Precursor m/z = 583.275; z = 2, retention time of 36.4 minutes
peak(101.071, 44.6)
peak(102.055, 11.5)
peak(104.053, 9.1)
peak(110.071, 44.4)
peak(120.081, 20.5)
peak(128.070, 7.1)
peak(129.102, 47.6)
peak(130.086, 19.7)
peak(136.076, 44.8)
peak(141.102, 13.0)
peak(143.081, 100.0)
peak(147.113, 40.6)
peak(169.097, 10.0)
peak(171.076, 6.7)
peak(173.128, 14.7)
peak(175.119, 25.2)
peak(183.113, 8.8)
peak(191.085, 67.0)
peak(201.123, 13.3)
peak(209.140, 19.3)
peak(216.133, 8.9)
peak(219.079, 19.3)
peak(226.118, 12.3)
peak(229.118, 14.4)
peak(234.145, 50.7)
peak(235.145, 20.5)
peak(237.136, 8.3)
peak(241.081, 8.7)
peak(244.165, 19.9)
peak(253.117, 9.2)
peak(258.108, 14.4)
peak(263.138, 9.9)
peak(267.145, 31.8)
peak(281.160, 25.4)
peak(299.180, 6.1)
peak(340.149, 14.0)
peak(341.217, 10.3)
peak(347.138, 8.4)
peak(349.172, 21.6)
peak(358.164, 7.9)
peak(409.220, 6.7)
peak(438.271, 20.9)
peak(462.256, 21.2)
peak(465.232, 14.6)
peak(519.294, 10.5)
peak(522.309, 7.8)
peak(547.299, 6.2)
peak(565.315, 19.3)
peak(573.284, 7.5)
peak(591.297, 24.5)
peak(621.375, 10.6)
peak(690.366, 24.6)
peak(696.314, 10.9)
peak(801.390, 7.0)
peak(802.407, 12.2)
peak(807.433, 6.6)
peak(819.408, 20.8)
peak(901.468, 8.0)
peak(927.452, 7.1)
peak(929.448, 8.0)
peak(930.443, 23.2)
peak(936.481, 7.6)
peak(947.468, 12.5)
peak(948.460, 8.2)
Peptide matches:
- SMQEVELDSK: very high, 99%
Modified residues: none
Calculated monoisotopic mass: 1164.5333 Da
Protein match: Guanine nucleotide-binding protein-like 3 homolog (Ns1, Q8MT06)
Species: Drosophila melanogaster
Neutral mass: 1164.535 Da
Assignments:
peak(101.071, 44.6) immonium Q
peak(102.055, 11.5) immonium E
peak(104.053, 9.1) immonium M
peak(110.071, 44.4) none
peak(120.081, 20.5) none
peak(128.070, 7.1) none
peak(129.102, 47.6) y1-H2O
peak(130.086, 19.7) y1-NH3
peak(136.076, 44.8) none
peak(141.102, 13.0) none
peak(143.081, 100.0) none
peak(147.113, 40.6) y1
peak(169.097, 10.0) none
peak(171.076, 6.7) none
peak(173.128, 14.7) none
peak(175.119, 25.2) none
peak(183.113, 8.8) none
peak(191.085, 67.0) a2
peak(201.123, 13.3) none
peak(209.140, 19.3) none
peak(216.133, 8.9) y2-H2O
peak(219.079, 19.3) b2
peak(226.118, 12.3) none
peak(229.118, 14.4) none
peak(234.145, 50.7) y2
peak(235.145, 20.5) none
peak(237.136, 8.3) none
peak(241.081, 8.7) none
peak(244.165, 19.9) none
peak(253.117, 9.2) none
peak(258.108, 14.4) none
peak(263.138, 9.9) none
peak(267.145, 31.8) none
peak(281.160, 25.4) none
peak(299.180, 6.1) none
peak(340.149, 14.0) none
peak(341.217, 10.3) none
peak(347.138, 8.4) b3
peak(349.172, 21.6) y3
peak(358.164, 7.9) none
peak(409.220, 6.7) none
peak(438.271, 20.9) none
peak(462.256, 21.2) y4
peak(465.232, 14.6) y8-H2O²⁺
peak(519.294, 10.5) none
peak(522.309, 7.8) none
peak(547.299, 6.2) none
peak(565.315, 19.3) none
peak(573.284, 7.5) y5-H2O
peak(591.297, 24.5) y5
peak(621.375, 10.6) none
peak(690.366, 24.6) y6
peak(696.314, 10.9) none
peak(801.390, 7.0) y7-H2O
peak(802.407, 12.2) none
peak(807.433, 6.6) none
peak(819.408, 20.8) y7
peak(901.468, 8.0) none
peak(927.452, 7.1) none
peak(929.448, 8.0) y8-H2O
peak(930.443, 23.2) y8-NH3
peak(936.481, 7.6) none
peak(947.468, 12.5) y8
peak(948.460, 8.2) none

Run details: The sample was obtained from Drosophila melanogaster. Proteins were digested with trypsin. The measurements used Q Exactive as the mass spectrometer and HCD for fragmentation.